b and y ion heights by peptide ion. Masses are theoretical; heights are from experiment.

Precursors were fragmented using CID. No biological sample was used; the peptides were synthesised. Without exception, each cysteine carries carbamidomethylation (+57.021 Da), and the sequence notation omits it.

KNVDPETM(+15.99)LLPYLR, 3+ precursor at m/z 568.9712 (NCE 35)
'274.663','8' y4++
'288.203','1' y2
'331.205','4' y5++
'342.214','1' b3
'392.695','1' b7++
'451.266','2' y3
'457.241','13' b4
'461.265','3' y7++
'466.213','3' b8++
'511.789','11' y8++
'522.755','42' b9++
'548.319','100' y4
'554.293','2' b5
'579.297','56' b10++
'624.836','3' y10++
'627.824','1' b11++
'661.403','13' y5
'682.350','1' y11++
'683.336','7' b6
'709.355','1' b12++
'765.897','4' b13++
'774.487','6' y6
'784.384','2' b7
'788.906','2' y13++
'931.419','3' b8
'1044.503','5' b9
'1157.587','2' b10

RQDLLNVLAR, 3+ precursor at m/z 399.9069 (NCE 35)
'175.119','9' y1
'180.124','2' y3++
'200.601','4' b3++
'229.658','7' y4++
'246.156','40' y2
'257.143','5' b4++
'285.167','8' b2
'286.679','39' y5++
'313.685','40' b5++
'343.221','7' y6++
'359.240','92' y3
'370.706','37' b6++
'420.240','100' b7++
'458.309','33' y4
'476.782','43' b8++
'512.301','4' b9++
'513.278','50' b4
'521.306','1' y9++
'572.352','63' y5
'626.362','29' b5
'685.436','3' y6
'740.405','22' b6
'839.473','3' b7

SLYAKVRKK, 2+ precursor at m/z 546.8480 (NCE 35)
'201.123','19' b2
'265.692','4' y4++
'275.208','10' y2
'329.740','8' y5++
'331.697','4' b6++
'364.187','40' b3
'365.258','12' y6++
'409.748','8' b7++
'431.309','23' y3
'435.224','13' b4
'446.790','100' y7++
'473.795','88' b8++
'503.332','58' y8++
'530.377','98' y4
'563.319','13' b5
'658.472','52' y5
'662.387','17' b6
'729.509','52' y6
'818.488','19' b7
'892.573','19' y7
'946.583','35' b8

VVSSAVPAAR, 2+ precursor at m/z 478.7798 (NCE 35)
'175.119','1' y1
'199.144','35' b2
'286.176','6' b3
'317.193','1' y3
'373.208','3' b4
'379.711','10' y8++
'414.246','57' y4
'429.246','2' y9++
'444.245','31' b5
'513.314','46' y5
'543.314','35' b6
'584.352','11' y6
'671.383','11' y7
'758.416','100' y8
'782.441','2' b9

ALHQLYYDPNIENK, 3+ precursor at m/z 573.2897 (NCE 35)
'261.156','5' y2
'322.187','1' b3
'357.693','74' y6++
'363.700','7' b6++
'390.198','7' y3
'415.206','23' y7++
'445.232','14' b7++
'496.738','20' y8++
'503.282','100' y4
'551.272','4' b9++
'563.330','12' b5
'608.293','6' b10++
'617.325','8' y5
'664.835','13' b11++
'698.841','1' y11++
'714.378','75' y6
'726.393','29' b6
'729.357','8' b12++
'786.378','5' b13++
'829.405','27' y7
'889.457','14' b7
'992.468','12' y8
'1004.484','31' b8

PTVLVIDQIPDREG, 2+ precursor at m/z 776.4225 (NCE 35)
'298.176','3' b3
'361.183','5' y3
'411.260','9' b4
'476.210','3' y4
'510.329','13' b5
'573.263','100' y5
'623.413','11' b6
'674.385','5' b12++
'686.347','14' y6
'738.440','24' b7
'814.405','15' y7
'866.498','14' b8
'929.432','26' y8
'979.582','49' b9
'1042.516','36' y9
'1076.635','2' b10
'1141.585','17' y10
'1191.662','2' b11
'1254.669','7' y11
'1353.737','3' y12